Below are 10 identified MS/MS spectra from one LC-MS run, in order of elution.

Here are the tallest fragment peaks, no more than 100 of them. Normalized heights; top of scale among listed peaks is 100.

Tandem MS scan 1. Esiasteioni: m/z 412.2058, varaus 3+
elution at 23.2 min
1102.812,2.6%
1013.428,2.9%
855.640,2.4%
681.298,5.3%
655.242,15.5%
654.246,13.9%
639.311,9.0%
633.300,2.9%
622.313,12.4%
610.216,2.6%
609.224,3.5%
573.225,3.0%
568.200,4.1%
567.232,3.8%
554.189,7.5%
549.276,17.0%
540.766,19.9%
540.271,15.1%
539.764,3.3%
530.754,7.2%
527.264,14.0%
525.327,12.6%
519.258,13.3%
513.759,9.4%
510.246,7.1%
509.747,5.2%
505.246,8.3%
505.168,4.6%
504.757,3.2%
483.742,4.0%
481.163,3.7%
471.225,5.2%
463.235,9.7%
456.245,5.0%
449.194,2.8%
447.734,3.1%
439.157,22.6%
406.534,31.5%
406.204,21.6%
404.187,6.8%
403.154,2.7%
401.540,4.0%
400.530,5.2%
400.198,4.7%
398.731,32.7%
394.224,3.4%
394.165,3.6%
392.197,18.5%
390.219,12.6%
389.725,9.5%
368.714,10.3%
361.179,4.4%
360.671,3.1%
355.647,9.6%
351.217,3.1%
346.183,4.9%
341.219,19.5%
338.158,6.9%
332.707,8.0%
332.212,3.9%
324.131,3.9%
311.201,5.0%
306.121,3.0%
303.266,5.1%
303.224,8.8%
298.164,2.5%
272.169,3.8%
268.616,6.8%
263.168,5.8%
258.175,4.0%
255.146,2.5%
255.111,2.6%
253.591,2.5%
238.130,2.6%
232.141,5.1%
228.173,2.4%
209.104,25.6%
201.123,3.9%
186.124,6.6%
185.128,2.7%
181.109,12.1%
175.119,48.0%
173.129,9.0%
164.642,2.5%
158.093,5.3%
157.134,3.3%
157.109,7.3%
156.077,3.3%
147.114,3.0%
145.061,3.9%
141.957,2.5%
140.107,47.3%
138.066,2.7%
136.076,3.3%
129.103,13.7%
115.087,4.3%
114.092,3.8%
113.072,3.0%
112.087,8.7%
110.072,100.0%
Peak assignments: {"immonium H": 110.072, "immonium R-NH3": 112.087, "y(1)-H2O": 157.109, "y(1)-NH3": 158.093, "y(1)": 175.119, "a(2)": 181.109, "b(2)": 209.104, "y(4)^2": 263.168, "b(3)-H2O": 306.121, "b(3)": 324.131, "y(5)-NH3^2": 332.707, "y(5)^2": 341.219, "internal RPP": 351.217, "b(6)^2": 355.647, "y(6)-H2O^2": 389.725, "y(6)-NH3^2": 390.219, "y(6)^2": 398.731, "precursor-H2O^3": 406.204, "precursor-NH3^3": 406.534, "b(4)": 439.157, "y(7)-NH3^2": 447.734, "y(7)^2": 456.245, "y(8)-H2O^2": 504.757, "y(8)-NH3^2": 505.246, "y(8)^2": 513.759, "y(4)": 525.327, "b(9)^2": 530.754, "y(9)-H2O^2": 540.271, "y(9)-NH3^2": 540.766, "y(9)^2": 549.276, "b(5)": 554.189}
Best match: HADDDRPPRR (high, 99%)

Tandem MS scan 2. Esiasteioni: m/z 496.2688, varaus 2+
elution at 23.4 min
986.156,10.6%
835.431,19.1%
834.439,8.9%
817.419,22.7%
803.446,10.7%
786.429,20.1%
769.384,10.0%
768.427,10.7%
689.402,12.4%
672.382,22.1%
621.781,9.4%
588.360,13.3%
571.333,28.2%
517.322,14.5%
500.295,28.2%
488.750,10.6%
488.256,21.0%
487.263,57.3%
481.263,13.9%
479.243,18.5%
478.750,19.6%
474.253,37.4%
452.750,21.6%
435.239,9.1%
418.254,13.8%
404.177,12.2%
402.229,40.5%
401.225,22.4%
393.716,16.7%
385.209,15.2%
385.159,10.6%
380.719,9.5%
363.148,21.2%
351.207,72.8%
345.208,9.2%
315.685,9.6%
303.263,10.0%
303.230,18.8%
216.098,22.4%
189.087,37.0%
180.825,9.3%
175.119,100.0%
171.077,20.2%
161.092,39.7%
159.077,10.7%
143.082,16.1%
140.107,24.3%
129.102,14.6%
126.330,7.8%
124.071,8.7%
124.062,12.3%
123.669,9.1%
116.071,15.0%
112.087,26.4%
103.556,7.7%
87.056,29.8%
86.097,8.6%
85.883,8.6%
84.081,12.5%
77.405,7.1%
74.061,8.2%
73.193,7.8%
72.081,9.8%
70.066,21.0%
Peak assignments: {"immonium V": 72.081, "immonium T": 74.061, "immonium N": 87.056, "immonium R-NH3": 112.087, "a(2)": 161.092, "b(2)-H2O": 171.077, "y(1)": 175.119, "b(2)": 189.087, "internal TN": 216.098, "y(6)^2": 345.208, "y(7)-NH3^2": 393.716, "y(3)-NH3": 401.225, "y(7)^2": 402.229, "b(4)": 404.177, "y(3)": 418.254, "y(8)^2": 452.750, "precursor-H2O^2": 487.263, "y(4)-NH3": 500.295, "y(4)": 517.322, "y(5)-NH3": 571.333, "y(5)": 588.360, "y(6)-NH3": 672.382, "y(6)": 689.402, "y(7)-NH3": 786.429, "y(7)": 803.446, "b(8)": 817.419}
Best match: STNTAVSRR (high, 99%)

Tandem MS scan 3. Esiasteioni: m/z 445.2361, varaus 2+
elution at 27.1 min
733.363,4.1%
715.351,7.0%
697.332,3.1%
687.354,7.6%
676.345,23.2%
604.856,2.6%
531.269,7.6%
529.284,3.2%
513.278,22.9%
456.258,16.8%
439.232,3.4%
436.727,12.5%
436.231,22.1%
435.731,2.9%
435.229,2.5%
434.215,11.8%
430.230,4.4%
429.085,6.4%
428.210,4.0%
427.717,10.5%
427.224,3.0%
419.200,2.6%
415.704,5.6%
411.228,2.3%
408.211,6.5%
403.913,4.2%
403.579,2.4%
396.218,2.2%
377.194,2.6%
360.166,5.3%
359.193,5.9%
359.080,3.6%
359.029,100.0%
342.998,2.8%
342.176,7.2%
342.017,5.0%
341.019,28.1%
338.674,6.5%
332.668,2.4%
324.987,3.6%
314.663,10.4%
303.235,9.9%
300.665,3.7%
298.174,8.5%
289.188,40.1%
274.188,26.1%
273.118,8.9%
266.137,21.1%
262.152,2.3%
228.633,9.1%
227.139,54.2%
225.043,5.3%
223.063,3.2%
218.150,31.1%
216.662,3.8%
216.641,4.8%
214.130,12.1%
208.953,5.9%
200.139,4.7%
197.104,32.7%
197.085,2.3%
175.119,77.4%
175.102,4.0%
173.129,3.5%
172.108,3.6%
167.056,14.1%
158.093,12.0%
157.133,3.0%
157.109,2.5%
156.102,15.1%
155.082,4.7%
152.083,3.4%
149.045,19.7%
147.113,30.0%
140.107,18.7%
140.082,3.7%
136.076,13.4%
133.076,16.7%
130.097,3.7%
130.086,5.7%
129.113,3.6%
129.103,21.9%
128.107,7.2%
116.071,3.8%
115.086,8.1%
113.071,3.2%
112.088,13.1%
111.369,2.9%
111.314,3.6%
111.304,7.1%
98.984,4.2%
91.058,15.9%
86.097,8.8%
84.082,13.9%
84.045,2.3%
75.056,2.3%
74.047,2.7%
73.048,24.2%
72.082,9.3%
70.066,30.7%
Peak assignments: {"immonium P": 70.066, "immonium R-NH3": 112.088, "immonium R": 129.113, "immonium Y": 136.076, "y(1)-H2O": 157.109, "y(1)-NH3": 158.093, "y(1)": 175.119, "b(2)-NH3": 197.104, "b(2)": 214.130, "y(4)^2": 228.633, "y(2)": 262.152, "b(5)^2": 266.137, "b(6)^2": 314.663, "y(6)^2": 338.674, "y(3)-NH3": 342.176, "b(3)-NH3": 360.166, "b(3)": 377.194, "y(7)-NH3^2": 408.211, "b(4)": 434.215, "precursor-H2O^2": 436.231, "precursor-NH3^2": 436.727, "y(4)-NH3": 439.232, "y(4)": 456.258, "y(5)": 513.278, "b(5)": 531.269, "y(6)": 676.345, "a(7)": 687.354, "b(7)": 715.351}
Best match: GRYGPPSR (high, 98%)

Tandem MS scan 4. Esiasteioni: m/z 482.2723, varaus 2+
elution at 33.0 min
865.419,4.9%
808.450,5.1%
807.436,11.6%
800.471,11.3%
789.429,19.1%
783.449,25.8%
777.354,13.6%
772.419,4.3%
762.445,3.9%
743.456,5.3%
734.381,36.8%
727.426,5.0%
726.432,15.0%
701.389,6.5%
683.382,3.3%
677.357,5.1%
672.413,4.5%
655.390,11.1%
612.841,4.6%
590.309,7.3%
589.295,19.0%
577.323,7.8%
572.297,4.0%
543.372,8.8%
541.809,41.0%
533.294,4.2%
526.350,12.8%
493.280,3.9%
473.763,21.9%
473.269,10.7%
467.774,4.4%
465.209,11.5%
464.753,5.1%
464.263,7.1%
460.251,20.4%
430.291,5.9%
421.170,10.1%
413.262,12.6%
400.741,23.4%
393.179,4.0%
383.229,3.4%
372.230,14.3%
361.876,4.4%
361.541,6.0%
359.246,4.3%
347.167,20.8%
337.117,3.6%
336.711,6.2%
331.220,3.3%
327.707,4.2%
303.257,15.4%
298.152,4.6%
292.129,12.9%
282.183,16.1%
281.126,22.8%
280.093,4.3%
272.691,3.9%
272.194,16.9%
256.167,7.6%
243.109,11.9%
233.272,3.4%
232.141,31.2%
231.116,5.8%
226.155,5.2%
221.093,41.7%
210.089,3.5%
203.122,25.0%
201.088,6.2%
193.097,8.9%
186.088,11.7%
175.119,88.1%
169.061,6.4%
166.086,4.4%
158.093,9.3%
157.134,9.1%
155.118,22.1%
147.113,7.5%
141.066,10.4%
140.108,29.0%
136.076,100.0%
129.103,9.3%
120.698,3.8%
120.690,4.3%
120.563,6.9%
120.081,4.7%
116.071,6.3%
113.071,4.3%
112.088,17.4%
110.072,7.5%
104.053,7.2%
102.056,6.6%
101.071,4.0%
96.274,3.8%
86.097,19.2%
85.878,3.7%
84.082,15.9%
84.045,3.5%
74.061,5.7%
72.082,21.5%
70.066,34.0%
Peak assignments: {"immonium V": 72.082, "immonium E-H2O": 84.045, "immonium L/I": 86.097, "immonium E": 102.056, "immonium R-NH3": 112.088, "immonium Y": 136.076, "y(1)-NH3": 158.093, "y(1)": 175.119, "a(2)": 193.097, "internal AE": 201.088, "b(2)": 221.093, "y(4)^2": 272.194, "b(3)": 292.129, "y(5)-H2O^2": 327.707, "y(2)": 331.220, "y(5)^2": 336.711, "y(6)^2": 372.230, "a(4)": 393.179, "y(7)^2": 400.741, "y(3)-NH3": 413.262, "b(4)": 421.170, "y(3)": 430.291, "precursor-H2O^2": 473.269, "precursor-NH3^2": 473.763, "y(4)-NH3": 526.350, "y(4)": 543.372, "y(5)-NH3": 655.390, "y(5)": 672.413, "y(6)-NH3": 726.432, "y(6)": 743.456, "y(7)-NH3": 783.449, "b(7)": 789.429, "y(7)": 800.471}
Best match: YGAEIVRR (high, 99%)

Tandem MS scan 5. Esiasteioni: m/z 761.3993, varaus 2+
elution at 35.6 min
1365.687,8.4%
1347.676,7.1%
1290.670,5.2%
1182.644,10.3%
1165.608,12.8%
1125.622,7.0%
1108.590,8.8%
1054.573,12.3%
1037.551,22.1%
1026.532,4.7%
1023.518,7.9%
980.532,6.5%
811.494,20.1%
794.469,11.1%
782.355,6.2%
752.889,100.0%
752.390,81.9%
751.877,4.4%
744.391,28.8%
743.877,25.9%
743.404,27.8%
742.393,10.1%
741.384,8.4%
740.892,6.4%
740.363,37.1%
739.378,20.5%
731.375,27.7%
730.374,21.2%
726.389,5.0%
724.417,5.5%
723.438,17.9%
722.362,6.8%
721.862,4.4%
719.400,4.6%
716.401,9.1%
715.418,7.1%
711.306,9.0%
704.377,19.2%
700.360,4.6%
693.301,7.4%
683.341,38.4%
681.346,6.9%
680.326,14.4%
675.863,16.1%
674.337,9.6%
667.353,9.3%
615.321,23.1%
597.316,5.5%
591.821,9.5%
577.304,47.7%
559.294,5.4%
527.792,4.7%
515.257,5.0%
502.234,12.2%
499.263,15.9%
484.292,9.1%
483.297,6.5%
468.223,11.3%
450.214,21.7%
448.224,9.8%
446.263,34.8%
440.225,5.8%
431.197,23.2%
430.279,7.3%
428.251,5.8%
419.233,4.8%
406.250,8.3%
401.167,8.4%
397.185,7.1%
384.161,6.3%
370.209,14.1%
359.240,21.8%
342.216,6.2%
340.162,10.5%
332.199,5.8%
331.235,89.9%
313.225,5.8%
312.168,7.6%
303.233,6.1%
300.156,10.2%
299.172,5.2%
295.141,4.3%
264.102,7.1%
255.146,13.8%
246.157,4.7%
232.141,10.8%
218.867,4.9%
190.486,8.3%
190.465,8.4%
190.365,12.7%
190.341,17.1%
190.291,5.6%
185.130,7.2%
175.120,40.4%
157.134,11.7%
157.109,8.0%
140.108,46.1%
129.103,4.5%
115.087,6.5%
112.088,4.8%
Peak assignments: {"immonium R-NH3": 112.088, "y(1)-H2O": 157.109, "y(1)": 175.120, "y(2)": 232.141, "a(5)": 312.168, "b(5)": 340.162, "b(6)": 397.185, "a(7)": 440.225, "b(7)-H2O": 450.214, "b(7)": 468.223, "y(4)-NH3": 484.292, "y(11)^2": 527.792, "y(13)^2": 591.821, "y(15)-NH3^2": 667.353, "b(17)^2": 674.337, "y(15)^2": 675.863, "b(10)-H2O": 693.301, "y(16)^2": 704.377, "b(10)": 711.306, "y(7)-NH3": 723.438, "precursor-H2O^2": 752.390, "precursor-NH3^2": 752.889, "b(11)": 782.355, "y(8)-NH3": 794.469, "y(8)": 811.494, "y(10)-NH3": 980.532, "y(11)-NH3": 1037.551, "y(11)": 1054.573, "y(12)-NH3": 1108.590, "y(12)": 1125.622, "y(13)-NH3": 1165.608, "y(13)": 1182.644, "b(16)": 1290.670, "b(17)": 1347.676}
Best match: GGGPAGAGGEAPAALRGR (high, 99%)

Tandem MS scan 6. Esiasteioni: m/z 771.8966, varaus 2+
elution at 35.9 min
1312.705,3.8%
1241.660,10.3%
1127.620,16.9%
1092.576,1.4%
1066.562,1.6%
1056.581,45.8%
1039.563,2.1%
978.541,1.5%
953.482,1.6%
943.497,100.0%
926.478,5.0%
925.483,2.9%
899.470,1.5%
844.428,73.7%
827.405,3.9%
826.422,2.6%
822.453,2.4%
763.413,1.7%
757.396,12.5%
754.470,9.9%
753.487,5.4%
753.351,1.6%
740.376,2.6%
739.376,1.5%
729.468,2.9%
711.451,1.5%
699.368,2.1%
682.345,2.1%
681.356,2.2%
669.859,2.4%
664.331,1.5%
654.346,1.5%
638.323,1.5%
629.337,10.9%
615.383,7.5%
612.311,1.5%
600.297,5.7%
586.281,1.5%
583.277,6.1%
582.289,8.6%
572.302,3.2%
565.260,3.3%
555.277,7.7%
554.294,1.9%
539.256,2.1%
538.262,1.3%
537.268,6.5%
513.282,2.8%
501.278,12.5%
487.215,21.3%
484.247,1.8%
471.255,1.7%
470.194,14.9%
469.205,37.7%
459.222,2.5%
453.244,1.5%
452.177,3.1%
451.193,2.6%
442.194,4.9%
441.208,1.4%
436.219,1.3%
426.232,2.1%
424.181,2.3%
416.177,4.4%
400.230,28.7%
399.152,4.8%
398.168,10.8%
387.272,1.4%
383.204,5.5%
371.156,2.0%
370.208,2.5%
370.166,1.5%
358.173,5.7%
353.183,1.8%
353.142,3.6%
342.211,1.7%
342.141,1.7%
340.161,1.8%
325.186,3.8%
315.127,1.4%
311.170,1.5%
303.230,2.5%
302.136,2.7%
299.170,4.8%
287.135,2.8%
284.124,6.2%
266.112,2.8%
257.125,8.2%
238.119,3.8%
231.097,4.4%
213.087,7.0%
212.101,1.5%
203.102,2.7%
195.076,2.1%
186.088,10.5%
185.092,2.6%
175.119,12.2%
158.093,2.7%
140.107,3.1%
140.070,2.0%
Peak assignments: {"y(1)-NH3": 158.093, "y(1)": 175.119, "internal AN": 186.088, "a(2)": 203.102, "b(2)-H2O": 213.087, "b(2)": 231.097, "internal QQ": 257.125, "b(3)-H2O": 284.124, "internal TAN": 287.135, "internal NAI": 299.170, "b(3)": 302.136, "internal QQT-H2O": 340.161, "internal QQT": 358.173, "internal ANAI": 370.208, "y(3)-NH3": 383.204, "b(4)-H2O": 398.168, "b(4)-NH3": 399.152, "y(3)": 400.230, "b(4)": 416.177, "a(5)": 459.222, "b(5)-H2O": 469.205, "b(5)": 487.215, "y(4)": 501.278, "a(6)": 572.302, "b(6)-H2O": 582.289, "b(6)-NH3": 583.277, "b(6)": 600.297, "y(5)-NH3": 612.311, "y(5)": 629.337, "b(7)-H2O": 681.356, "b(7)-NH3": 682.345, "b(7)": 699.368, "y(6)-NH3": 740.376, "y(6)": 757.396, "y(7)-H2O": 826.422, "y(7)-NH3": 827.405, "y(7)": 844.428, "y(8)-H2O": 925.483, "y(8)-NH3": 926.478, "y(8)": 943.497, "y(9)-NH3": 1039.563, "y(9)": 1056.581, "y(10)": 1127.620, "y(11)": 1241.660, "y(12)": 1312.705}
Best match: ETANAIVSQQTPQR (high, 99%)

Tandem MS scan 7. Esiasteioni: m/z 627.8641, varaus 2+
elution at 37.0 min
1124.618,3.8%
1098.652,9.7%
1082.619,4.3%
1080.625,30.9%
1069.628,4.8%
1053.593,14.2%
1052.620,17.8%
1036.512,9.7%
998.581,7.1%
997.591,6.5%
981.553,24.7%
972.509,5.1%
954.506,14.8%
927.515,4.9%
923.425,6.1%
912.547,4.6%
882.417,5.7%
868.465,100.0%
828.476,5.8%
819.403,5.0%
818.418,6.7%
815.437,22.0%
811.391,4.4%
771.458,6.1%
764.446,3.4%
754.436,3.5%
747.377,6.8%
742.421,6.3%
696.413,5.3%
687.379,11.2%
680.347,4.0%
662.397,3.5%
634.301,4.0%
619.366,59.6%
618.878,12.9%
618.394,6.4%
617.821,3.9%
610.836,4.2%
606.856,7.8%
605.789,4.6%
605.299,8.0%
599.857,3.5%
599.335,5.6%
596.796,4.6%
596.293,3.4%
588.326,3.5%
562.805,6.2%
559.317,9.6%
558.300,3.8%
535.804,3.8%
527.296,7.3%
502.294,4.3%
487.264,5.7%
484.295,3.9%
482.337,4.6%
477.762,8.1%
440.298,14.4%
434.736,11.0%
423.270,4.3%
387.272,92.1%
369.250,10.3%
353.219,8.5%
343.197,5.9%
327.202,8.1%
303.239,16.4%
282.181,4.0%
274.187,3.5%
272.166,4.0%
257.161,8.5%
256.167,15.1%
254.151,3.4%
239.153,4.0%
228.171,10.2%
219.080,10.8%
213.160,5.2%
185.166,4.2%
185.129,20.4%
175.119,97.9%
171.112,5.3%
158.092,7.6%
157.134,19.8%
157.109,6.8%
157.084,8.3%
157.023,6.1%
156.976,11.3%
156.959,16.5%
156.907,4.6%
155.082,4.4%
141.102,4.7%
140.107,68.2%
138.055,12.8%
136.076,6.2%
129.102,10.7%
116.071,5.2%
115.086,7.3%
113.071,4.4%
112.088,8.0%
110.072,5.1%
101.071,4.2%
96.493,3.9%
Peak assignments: {"immonium Q": 101.071, "immonium R-NH3": 112.088, "y(1)-H2O": 157.109, "a(2)": 157.134, "y(1)-NH3": 158.092, "internal AV": 171.112, "y(1)": 175.119, "b(2)": 185.129, "internal LV-CO": 185.166, "internal LV": 213.160, "y(2)-NH3": 257.161, "y(2)": 274.187, "y(3)": 387.272, "b(4)-NH3": 423.270, "b(8)^2": 434.736, "b(4)": 440.298, "y(8)-NH3^2": 477.762, "y(4)-H2O": 484.295, "y(4)": 502.294, "y(9)-NH3^2": 527.296, "y(9)^2": 535.804, "y(5)": 559.317, "y(10)-NH3^2": 562.805, "y(6)": 687.379, "b(6)": 696.413, "y(7)": 815.437, "b(8)": 868.465, "y(8)-NH3": 954.506, "b(9)": 981.553, "a(10)": 1052.620, "y(9)-NH3": 1053.593, "b(10)": 1080.625, "y(10)-NH3": 1124.618}
Best match: LAVRQQGDLVR (fairly high, 90%)

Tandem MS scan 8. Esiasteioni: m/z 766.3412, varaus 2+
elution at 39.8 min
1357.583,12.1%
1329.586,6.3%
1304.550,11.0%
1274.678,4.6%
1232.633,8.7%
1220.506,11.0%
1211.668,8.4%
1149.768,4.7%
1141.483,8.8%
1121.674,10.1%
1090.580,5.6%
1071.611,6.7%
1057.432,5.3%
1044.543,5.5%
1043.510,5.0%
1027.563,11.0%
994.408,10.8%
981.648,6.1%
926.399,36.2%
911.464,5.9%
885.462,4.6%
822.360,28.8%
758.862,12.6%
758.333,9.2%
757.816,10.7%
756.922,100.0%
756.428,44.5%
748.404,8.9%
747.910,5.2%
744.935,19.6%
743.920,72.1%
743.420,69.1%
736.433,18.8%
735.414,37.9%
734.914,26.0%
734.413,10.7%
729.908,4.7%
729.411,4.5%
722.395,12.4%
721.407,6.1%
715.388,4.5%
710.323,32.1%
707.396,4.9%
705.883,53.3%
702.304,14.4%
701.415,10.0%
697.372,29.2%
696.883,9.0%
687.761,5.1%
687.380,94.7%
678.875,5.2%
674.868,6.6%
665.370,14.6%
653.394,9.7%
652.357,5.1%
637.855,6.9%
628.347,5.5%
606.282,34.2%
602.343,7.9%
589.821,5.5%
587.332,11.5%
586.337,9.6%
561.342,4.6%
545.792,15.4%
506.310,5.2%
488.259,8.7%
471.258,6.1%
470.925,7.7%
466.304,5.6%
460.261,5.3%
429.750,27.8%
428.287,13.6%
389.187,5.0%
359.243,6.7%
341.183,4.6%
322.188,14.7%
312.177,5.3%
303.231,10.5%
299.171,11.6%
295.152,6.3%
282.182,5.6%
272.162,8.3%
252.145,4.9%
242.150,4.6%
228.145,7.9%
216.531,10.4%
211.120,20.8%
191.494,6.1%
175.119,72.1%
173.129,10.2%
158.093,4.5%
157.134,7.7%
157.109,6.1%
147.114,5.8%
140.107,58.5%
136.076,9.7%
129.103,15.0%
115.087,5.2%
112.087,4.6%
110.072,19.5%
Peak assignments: {"immonium H": 110.072, "immonium R-NH3": 112.087, "immonium Y": 136.076, "y(1)-H2O": 157.109, "y(1)-NH3": 158.093, "y(1)": 175.119, "b(2)-NH3": 211.120, "b(2)": 228.145, "y(2)-NH3": 295.152, "y(2)": 312.177, "y(4)": 606.282, "b(6)": 710.323, "precursor-NH3^2": 757.816, "y(6)": 822.360, "b(8)": 926.399, "y(8)": 994.408, "b(9)": 1057.432, "y(9)": 1141.483, "b(10)": 1220.506, "y(10)": 1304.550, "b(11)": 1357.583}
Best match: ARYFGDTDMYHR (high, 99%)

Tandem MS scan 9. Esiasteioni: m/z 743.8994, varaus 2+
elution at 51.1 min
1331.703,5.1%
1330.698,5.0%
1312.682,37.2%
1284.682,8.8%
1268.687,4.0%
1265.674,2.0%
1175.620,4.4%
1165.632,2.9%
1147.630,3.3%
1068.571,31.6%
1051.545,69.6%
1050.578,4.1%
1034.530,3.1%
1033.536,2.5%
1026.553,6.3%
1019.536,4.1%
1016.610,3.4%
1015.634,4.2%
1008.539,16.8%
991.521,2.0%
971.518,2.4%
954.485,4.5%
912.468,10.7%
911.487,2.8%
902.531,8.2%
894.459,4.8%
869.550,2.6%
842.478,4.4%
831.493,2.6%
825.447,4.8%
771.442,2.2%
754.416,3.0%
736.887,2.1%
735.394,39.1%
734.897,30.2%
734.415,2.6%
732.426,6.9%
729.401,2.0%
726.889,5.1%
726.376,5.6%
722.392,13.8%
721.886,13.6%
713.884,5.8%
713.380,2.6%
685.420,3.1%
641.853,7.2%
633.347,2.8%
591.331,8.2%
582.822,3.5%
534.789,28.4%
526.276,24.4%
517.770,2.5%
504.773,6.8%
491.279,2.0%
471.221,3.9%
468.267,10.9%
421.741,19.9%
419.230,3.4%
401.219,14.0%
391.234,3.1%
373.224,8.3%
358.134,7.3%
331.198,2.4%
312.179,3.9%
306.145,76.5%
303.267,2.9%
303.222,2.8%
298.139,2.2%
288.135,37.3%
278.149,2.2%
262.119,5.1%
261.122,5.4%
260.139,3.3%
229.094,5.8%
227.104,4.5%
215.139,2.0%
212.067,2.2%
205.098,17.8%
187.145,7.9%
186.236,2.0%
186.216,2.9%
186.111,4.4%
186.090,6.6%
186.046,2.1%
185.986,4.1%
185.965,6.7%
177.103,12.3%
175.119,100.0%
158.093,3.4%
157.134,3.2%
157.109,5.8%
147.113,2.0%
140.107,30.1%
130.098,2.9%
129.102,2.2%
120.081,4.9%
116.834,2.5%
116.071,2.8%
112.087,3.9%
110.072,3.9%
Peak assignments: {"immonium H": 110.072, "immonium R-NH3": 112.087, "immonium F": 120.081, "y(1)-H2O": 157.109, "y(1)-NH3": 158.093, "y(1)": 175.119, "a(2)": 177.103, "internal TI-CO": 187.145, "b(2)": 205.098, "internal TI": 215.139, "internal PE": 227.104, "a(3)": 278.149, "b(3)-H2O": 288.135, "internal PEA": 298.139, "b(3)": 306.145, "y(2)": 312.179, "a(4)": 391.234, "b(4)-H2O": 401.219, "b(4)": 419.230, "y(7)^2": 421.741, "y(4)": 468.267, "y(9)-NH3^2": 526.276, "y(9)^2": 534.789, "y(10)-NH3^2": 582.822, "y(10)^2": 591.331, "y(11)-NH3^2": 633.347, "y(11)^2": 641.853, "precursor-H2O^2": 734.897, "precursor-NH3^2": 735.394, "y(6)-NH3": 754.416, "y(6)": 771.442, "y(7)-NH3": 825.447, "y(7)": 842.478, "y(8)-NH3": 954.485, "y(8)": 971.518, "b(9)": 1019.536, "y(9)-NH3": 1051.545, "y(9)": 1068.571, "a(11)": 1147.630, "b(11)": 1175.620, "y(11)-NH3": 1265.674, "a(12)": 1284.682, "b(12)": 1312.682}
Best match: GFTIPEAFRGVHR (high, 99%)

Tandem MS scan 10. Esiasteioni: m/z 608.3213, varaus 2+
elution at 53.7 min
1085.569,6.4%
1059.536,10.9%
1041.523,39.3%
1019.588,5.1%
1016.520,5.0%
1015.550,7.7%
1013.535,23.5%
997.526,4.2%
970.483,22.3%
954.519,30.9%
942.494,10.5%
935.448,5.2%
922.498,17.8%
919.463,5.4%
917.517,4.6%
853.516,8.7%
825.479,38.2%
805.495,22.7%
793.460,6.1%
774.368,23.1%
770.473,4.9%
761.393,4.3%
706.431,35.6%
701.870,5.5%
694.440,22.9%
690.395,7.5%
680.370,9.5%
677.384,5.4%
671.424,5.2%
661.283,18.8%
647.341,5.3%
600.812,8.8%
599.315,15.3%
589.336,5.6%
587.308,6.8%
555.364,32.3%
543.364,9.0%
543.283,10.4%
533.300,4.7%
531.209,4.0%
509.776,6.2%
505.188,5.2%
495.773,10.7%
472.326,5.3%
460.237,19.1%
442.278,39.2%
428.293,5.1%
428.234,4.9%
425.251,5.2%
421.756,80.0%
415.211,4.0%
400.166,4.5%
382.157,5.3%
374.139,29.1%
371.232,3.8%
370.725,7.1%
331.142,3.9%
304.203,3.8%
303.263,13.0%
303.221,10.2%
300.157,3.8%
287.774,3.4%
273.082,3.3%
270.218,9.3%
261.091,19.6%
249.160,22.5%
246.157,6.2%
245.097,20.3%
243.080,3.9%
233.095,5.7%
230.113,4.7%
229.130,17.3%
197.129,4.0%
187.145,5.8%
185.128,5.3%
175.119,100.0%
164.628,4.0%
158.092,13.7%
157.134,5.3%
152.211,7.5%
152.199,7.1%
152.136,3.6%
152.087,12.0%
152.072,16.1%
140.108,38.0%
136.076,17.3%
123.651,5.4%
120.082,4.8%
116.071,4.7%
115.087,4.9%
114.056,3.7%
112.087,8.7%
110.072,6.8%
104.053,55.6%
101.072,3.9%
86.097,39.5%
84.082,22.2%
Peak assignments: {"immonium L/I": 86.097, "immonium M": 104.053, "immonium R-NH3": 112.087, "b(1)": 114.056, "y(1)-NH3": 158.092, "y(1)": 175.119, "internal PV": 197.129, "y(2)-NH3": 229.130, "internal ME-CO": 233.095, "internal ME-H2O": 243.080, "b(2)": 245.097, "y(2)": 246.157, "internal ME": 261.091, "b(5)^2": 331.142, "b(3)": 374.139, "y(7)^2": 421.756, "y(4)-NH3": 425.251, "y(4)": 442.278, "b(4)": 505.188, "y(9)-NH3^2": 543.283, "y(5)": 555.364, "precursor-H2O^2": 599.315, "b(5)": 661.283, "y(6)-NH3": 694.440, "b(6)": 774.368, "y(7)-NH3": 825.479, "a(8)": 942.494, "y(8)-NH3": 954.519, "b(8)": 970.483, "a(9)": 1013.535, "b(9)": 1041.523, "y(9)-NH3": 1085.569}
Best match: [Acetyl]-AMEMRLPVAR (high, 99%)

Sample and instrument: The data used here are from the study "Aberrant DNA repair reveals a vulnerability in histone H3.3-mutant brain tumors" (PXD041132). Origin (species): Homo sapiens. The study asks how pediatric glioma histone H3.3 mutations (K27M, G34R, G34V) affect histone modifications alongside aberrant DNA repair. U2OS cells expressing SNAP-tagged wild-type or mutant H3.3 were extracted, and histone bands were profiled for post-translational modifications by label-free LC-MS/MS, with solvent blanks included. Sample conditions: strain: U2OS; material: cells (histone gel bands from total extract). Proteolysis: trypsin. How were the spectra acquired? On Q Exactive HF, using HCD.